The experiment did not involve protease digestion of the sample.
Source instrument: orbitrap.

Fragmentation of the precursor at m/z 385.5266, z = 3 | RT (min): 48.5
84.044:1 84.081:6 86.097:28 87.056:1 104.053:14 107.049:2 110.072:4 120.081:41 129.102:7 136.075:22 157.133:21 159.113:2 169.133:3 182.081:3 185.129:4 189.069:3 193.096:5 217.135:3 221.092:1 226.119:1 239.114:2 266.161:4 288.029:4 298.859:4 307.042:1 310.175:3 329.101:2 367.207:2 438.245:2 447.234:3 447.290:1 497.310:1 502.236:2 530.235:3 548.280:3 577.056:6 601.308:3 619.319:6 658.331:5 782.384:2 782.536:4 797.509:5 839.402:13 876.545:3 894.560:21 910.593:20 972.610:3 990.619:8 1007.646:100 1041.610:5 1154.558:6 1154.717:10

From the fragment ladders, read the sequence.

A precursor at m/z 385.5266 with charge 3+ means a neutral mass of 1153.558 Da.

y fragments, read from the C-terminus, starting with one water and one proton (19.018):
y1 182.081: +163.063 = Y
y2 310.175: +128.094 = K
y3 447.234: +137.059 = H
y4 548.280: +101.046 = T
y5 619.319: +71.039 = A
y6 782.384: +163.065 = Y
y7 839.402: +57.018 = G
Remainder from the last y ion to MH+: 315.16 = a stretch that the mass alone does not identify

Together the steps give <315.16>GYATHKY, with each open stretch written as its mass.

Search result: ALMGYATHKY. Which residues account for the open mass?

315.16: ALM, 315.162 by calculation
Its calculated mass is 1153.559 Da, and the precursor gives 1153.558.

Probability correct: 0.99
Ion assignments:
84.08 Imm-K-NH3
86.10 Imm-L/I
104.05 Imm-M
110.07 Imm-H
136.08 Imm-Y
157.13 a2
182.08 y1
185.13 b2
310.18 y2
367.21 internal THK
438.25 internal ATHK
447.23 y3
548.28 y4
601.31 y5-H2O
619.32 y5
782.38 y6
839.40 y7
1154.56 parent